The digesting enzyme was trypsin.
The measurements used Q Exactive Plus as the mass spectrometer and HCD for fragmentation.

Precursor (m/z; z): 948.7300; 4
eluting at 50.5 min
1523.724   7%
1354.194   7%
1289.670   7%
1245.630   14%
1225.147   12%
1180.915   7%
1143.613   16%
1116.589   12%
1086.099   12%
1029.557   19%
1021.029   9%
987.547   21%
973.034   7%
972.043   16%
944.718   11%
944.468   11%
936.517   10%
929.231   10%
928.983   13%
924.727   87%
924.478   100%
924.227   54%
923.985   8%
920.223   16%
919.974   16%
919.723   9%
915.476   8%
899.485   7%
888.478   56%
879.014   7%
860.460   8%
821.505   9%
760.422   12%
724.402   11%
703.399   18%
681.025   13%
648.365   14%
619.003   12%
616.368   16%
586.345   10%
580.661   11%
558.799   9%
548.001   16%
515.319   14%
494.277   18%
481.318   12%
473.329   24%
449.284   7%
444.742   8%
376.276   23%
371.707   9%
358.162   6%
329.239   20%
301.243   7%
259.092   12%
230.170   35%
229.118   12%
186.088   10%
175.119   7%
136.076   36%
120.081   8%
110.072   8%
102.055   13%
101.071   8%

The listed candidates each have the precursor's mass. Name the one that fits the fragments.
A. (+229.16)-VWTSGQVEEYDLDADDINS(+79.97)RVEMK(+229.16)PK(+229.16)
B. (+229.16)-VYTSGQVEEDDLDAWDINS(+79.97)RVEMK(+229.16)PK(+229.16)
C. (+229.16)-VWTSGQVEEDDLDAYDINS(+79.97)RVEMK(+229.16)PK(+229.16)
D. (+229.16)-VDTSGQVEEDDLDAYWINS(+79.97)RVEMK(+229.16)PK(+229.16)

(A)

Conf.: very high, 99%
Peak labels: 376.276 is y1; 473.329 is y2; 481.318 is y4(2+); 449.284 is y7(3+); 580.661 is y10(3+); 619.003 is y11(3+); 1021.029 is y13(2+); 681.025 is y13(3+); 329.239 is b1; 515.319 is b2; 616.368 is b3; 703.399 is b4; 760.422 is b5; 888.478 is b6; 987.547 is b7; 1116.589 is b8; 1245.630 is b9; 1523.724 is b11; 821.505 is y10-H3PO4(2+); 879.014 is y11-H3PO4(2+); 936.517 is y12-H3PO4(2+); 972.043 is y13-H3PO4(2+); 1029.557 is y14-H3PO4(2+); 1086.099 is y15-H3PO4(2+); 1143.613 is y16-H3PO4(2+); 1225.147 is y17-H3PO4(2+); 1289.670 is y18-H3PO4(2+); 1354.194 is y19-H3PO4(2+); 301.243 is a1; 924.227 is parent-H3PO4(4+); 944.468 is parent-NH3(4+); 186.088 is internal GQ; 229.118 is internal VE; 259.092 is internal EE; 358.162 is internal VEE; 101.071 is imm. Q; 102.055 is imm. E; 136.076 is imm. Y; 230.170 is cleaved tag; 924.478 is parent-H3PO4(4+) isotope; 924.727 is parent-H3PO4(4+) 2nd isotope; 944.718 is parent-NH3(4+) isotope